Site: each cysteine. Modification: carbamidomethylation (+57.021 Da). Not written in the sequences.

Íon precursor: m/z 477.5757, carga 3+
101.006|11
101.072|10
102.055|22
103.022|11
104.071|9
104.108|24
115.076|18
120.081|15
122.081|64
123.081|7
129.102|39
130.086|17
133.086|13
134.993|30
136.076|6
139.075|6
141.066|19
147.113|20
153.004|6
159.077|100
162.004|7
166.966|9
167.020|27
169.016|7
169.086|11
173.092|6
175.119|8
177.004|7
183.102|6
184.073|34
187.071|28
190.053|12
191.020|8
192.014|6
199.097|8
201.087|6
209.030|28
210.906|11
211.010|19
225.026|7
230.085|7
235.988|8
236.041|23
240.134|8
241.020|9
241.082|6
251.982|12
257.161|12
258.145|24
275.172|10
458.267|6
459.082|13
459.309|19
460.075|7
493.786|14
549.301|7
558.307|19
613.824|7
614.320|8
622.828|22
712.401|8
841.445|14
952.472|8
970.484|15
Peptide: DAEEALRELEQK
Confidence: 0.99
Mods: none | Chemical formula: C59H99N17O24 | Intensity explained: 37% | Bonds covered: 6 of 11 | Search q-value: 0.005 | Observed mass: 1429.705 Da | Residues the ladder does not order: D1-A2, L6-E10
Ions assigned:
| m/z | ion |
|---|---|
| 147.11 | y1 +K |
| 275.17 | y2 +Q |
| 458.27 | y7(2+) |
| 493.79 | y8(2+) +A |
| 558.31 | y9(2+) +E |
| 622.83 | y10(2+) +E |
| 187.07 | b2 +DA |
| 129.10 | y1-H2O |
| 130.09 | y1-NH3 |
| 257.16 | y2-H2O |
| 258.15 | y2-NH3 |
| 549.30 | y9-H2O(2+) |
| 613.82 | y10-H2O(2+) |
| 614.32 | y10-NH3(2+) |
| 159.08 | a2 |
| 101.07 | imm(Q) |
| 102.06 | imm(E) |

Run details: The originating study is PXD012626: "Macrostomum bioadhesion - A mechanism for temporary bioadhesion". Derived from Macrostomum lignano. Sample conditions: strain: DV1. Digested with trypsin. Run on Q Exactive, fragmented with HCD.